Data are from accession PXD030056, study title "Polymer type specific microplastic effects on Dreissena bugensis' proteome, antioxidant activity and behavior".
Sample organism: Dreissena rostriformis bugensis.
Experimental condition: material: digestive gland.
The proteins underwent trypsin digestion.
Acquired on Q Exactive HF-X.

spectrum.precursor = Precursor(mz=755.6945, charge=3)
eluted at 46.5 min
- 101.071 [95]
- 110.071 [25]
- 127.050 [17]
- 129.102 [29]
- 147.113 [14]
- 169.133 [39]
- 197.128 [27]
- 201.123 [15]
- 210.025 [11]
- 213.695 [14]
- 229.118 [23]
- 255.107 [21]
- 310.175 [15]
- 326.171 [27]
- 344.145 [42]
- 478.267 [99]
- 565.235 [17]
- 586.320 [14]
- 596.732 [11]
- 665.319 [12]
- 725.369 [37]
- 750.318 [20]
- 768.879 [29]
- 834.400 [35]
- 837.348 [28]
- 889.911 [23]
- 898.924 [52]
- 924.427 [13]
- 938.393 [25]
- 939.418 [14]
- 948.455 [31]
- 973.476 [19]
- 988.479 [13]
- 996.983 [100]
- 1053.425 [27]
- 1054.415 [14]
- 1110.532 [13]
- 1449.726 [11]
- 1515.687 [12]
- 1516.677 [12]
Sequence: GSQPVEMSPIEHSHRDPAYK
ID confidence: 0.99
PTMs: none | Precursor error: -1.2 ppm | Intensity explained: 77% | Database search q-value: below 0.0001 | Precursor neutral mass: 2264.062 Da | Residues the ladder does not order: G1-Q3, P9-E11, S13-H14, R15-D16, P17-A18
Fragment annotation:
- 101.071 [95] [immonium Q]
- 110.071 [25] [immonium H]
- 127.050 [17] [b2-H2O]
- 129.102 [29] [y1-H2O]
- 147.113 [14] [y1]
- 169.133 [39] [int. PV-CO]
- 197.128 [27] [int. PV]
- 201.123 [15] [int. VE-CO]
- 210.025 [11] [?]
- 213.695 [14] [?]
- 229.118 [23] [int. VE]
- 255.107 [21] [b3-H2O]
- 310.175 [15] [y2]
- 326.171 [27] [int. PVE]
- 344.145 [42] [?]
- 478.267 [99] [y4]
- 565.235 [17] [?]
- 586.320 [14] [?]
- 596.732 [11] [?]
- 665.319 [12] [?]
- 725.369 [37] [y12²⁺]
- 750.318 [20] [b14-NH3²⁺]
- 768.879 [29] [y13²⁺]
- 834.400 [35] [y14²⁺]
- 837.348 [28] [?]
- 889.911 [23] [y15-H2O²⁺]
- 898.924 [52] [y15²⁺]
- 924.427 [13] [?]
- 938.393 [25] [?]
- 939.418 [14] [?]
- 948.455 [31] [y16²⁺]
- 973.476 [19] [y8]
- 988.479 [13] [y17-NH3²⁺]
- 996.983 [100] [y17²⁺]
- 1053.425 [27] [?]
- 1054.415 [14] [?]
- 1110.532 [13] [y9]
- 1449.726 [11] [y12]
- 1515.687 [12] [?]
- 1516.677 [12] [b14]